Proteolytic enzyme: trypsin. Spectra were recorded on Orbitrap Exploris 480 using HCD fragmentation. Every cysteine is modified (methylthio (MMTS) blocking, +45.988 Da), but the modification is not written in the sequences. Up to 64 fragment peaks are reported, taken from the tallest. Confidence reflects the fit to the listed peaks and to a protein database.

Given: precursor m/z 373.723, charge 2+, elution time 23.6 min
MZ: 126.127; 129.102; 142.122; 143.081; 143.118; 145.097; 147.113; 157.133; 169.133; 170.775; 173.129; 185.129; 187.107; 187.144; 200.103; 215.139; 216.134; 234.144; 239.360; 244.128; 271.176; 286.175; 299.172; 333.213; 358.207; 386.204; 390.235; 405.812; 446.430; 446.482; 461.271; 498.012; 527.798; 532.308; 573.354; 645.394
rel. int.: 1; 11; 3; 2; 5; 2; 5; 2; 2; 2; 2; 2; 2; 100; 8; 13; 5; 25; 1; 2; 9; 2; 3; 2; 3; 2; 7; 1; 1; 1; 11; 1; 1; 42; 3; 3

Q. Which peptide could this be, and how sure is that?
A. TLAAGVSK, confident, 99%

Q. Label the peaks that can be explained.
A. 129.102 (y_1-H2O), 143.081 (internal AA), 147.113 (y_1), 157.133 (internal LA-CO), 185.129 (internal LA), 187.107 (y_4-NH3²⁺), 187.144 (a_2), 200.103 (internal AAG), 215.139 (b_2), 216.134 (y_2-H2O), 234.144 (y_2), 244.128 (internal GVS), 286.175 (b_3), 299.172 (internal AAGV), 333.213 (y_3), 390.235 (y_4), 461.271 (y_5), 532.308 (y_6), 645.394 (y_7)

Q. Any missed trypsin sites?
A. The peptide contains none.

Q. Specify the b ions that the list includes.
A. b2 and b3.